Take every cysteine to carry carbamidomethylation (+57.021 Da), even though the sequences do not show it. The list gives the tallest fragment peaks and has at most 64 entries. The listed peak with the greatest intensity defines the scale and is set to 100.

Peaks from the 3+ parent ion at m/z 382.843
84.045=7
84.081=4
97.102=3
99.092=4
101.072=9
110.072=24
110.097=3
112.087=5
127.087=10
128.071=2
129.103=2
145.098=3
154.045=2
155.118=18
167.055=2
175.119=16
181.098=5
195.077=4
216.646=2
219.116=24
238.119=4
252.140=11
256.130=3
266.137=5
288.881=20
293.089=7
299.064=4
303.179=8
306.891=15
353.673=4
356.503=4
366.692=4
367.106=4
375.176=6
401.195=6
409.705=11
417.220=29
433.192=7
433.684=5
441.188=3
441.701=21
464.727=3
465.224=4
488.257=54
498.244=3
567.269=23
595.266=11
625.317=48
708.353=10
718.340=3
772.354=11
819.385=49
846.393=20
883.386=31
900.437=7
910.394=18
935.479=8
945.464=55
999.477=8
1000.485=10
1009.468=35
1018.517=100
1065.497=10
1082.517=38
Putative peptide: M[+15.9949]VQM[+15.9949]HANQR (confident, 99%)
Mods: oxidation on M1 and oxidation on M4; Calculated mass: 1145.5070 Da; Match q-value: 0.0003; Order taken from the database: V2-Q3
Ions assigned: 175.119 = y1, 303.179 = y2, 417.220 = y3, 488.257 = y4, 625.317 = y5, 772.354 = y6, 999.477 = y8, 375.176 = b3, 708.353 = y6-CH4SO, 883.386 = y7-NH3, 935.479 = y8-CH4SO, 595.266 = b5-CH4SO, 219.116 = a2, 84.045 = imm(Q-NH3), 101.072 = imm(Q), 110.072 = imm(H), 112.087 = imm(R-NH3)

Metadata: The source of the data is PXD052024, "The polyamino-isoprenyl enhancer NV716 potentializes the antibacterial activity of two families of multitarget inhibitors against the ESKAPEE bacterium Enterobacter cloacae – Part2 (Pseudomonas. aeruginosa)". The sample is from Pseudomonas aeruginosa BWHPSA046. Protein digestion was performed with trypsin. Instrument | Q Exactive Plus. Charge deconvolution was applied to those fragments whose charge was readable.